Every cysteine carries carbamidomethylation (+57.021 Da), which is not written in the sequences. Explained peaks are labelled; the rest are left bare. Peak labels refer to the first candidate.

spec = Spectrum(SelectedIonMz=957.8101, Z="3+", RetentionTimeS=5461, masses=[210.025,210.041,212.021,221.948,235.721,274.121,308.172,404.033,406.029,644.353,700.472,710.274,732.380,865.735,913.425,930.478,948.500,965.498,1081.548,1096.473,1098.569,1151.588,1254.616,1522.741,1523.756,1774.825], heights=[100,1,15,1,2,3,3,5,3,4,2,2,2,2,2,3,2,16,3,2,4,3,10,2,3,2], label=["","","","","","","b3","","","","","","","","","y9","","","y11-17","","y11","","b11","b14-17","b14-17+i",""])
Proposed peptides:
- GLHTFIRDNAEPTSSFPAPSAATGRDR, uncertain

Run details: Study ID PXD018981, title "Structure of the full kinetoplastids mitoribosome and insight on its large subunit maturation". The study's record names Leishmania tarentolae and Trypanosoma cruzi cruzi. Enzyme used for proteolysis: trypsin. Data were collected with HCD fragmentation on Q Exactive.